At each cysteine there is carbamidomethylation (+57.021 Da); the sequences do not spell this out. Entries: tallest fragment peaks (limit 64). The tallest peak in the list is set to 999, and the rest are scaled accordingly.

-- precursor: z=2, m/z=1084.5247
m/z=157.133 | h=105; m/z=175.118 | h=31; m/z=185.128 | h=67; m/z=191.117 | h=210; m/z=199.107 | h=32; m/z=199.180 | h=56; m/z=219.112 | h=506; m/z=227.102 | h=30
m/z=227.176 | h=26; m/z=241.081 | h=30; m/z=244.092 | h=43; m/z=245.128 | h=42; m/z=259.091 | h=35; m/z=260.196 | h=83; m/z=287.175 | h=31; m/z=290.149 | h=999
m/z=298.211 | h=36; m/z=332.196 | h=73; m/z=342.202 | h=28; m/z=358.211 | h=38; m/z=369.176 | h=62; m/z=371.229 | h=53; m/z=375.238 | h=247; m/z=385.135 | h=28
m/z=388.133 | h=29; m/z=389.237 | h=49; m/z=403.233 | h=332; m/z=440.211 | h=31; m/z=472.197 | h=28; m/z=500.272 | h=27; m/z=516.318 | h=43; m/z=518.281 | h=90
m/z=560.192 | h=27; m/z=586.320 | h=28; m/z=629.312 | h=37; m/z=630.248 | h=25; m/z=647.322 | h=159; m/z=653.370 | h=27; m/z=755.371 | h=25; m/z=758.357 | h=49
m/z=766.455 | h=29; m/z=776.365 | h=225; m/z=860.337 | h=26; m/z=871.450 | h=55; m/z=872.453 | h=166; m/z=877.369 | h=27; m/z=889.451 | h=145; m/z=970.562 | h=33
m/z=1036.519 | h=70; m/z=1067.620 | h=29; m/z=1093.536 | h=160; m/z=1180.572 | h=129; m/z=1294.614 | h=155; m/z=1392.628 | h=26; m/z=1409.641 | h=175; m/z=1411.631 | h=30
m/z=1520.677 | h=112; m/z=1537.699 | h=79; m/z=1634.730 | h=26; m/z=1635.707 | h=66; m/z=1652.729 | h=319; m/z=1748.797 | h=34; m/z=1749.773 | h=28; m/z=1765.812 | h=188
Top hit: AFAIIDQDNSGFIEEEELK (confident)
PTMs: none
Molecular formula: C96H146N22O35
Calculated monoisotopic mass: 2167.0321 Da
Error: +1.3 ppm
Intensity explained: 85%
Cleavages seen: 16 of 18
From protein: Parvalbumin (pvalb1, Q804W0)
Position in protein: 47-65
Residues the ladder does not order: A1-F2, L18-K19
Assigned peaks: b(3) 290.149 | b(2) 219.112 | b(4) 403.233 | y(14) 1652.729 | a(4) 375.238 | y(6) 776.365 | a(2) 191.117 | y(15) 1765.812 | y(12) 1409.641 | y(9) 1093.536 | y(5) 647.322 | y(11) 1294.614 | y(7) 889.451 | y(10) 1180.572 | y(13)-NH3 1520.677 | internal AI-CO 157.133 | y(4) 518.281 | y(2) 260.196 | y(13) 1537.699 | internal FAI 332.196 | y(8) 1036.519 | internal AI 185.128 | y(14)-NH3 1635.707 | internal II-CO 199.180 | y(3)-H2O 371.229 | y(3) 389.237 | y(6)-H2O 758.357 | b(5) 516.318 | internal DQ 244.092 | y(5)-H2O 629.312 | internal AII 298.211 | internal EE 259.091 | y(15)-NH3 1748.797 | internal EE-H2O 241.081 | internal EEE 388.133 | internal IID 342.202 | y(4)-H2O 500.272 | internal II 227.176

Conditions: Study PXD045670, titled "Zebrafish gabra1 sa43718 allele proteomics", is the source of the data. Derived from Danio rerio. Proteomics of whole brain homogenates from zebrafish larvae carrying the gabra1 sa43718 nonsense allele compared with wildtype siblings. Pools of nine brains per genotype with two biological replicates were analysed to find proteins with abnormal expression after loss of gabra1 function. Experimental condition: material: whole brain homogenate. Digest: trypsin. Acquired on Q Exactive.